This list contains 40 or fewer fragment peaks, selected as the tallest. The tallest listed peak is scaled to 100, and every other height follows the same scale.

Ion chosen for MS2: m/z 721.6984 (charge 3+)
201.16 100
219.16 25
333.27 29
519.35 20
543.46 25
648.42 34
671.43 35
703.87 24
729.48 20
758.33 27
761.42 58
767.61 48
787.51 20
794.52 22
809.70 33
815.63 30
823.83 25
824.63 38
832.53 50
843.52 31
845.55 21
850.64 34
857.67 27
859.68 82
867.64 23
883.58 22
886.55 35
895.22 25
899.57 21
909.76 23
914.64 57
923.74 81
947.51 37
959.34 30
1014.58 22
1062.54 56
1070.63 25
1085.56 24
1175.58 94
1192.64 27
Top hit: (+57.02)-FKADELADDIKETLAAGVEA
Posterior probability: 0.70
Runners-up: something else 0.30
Marked peaks: 201.16 y2-H2O, 219.16 y2, 333.27 b2, 519.35 b4, 648.42 b5, 758.33 y15 2+ or b13-H2O 2+, 761.42 b6, 767.61 b13 2+, 823.83 b14 2+, 832.53 b7, 850.64 b15-H2O 2+, 859.68 b15 2+, 895.22 b16 2+, 914.64 b17-H2O 2+, 923.74 b17 2+, 947.51 b8, 1062.54 b9, 1175.58 b10

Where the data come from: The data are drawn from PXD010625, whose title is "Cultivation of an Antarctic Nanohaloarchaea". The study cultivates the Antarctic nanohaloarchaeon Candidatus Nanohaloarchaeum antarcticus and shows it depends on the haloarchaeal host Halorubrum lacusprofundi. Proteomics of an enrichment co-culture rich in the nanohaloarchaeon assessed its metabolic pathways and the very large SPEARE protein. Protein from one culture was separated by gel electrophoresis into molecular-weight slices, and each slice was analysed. Sample details: run type: fraction series; organism: Candidatus Nanohaloarchaeum antarcticus with Halorubrum lacusprofundi (enrichment co-culture); material: cells (whole cell protein extract); extract: SDS-PAGE gel slice, in-gel trypsin digest; fraction: gel slice 52-95 kDa. Protease for the digest: trypsin. Data were collected on Orbitrap Fusion Lumos. Low-resolution MS/MS; allow 0.5 m/z on fragment masses.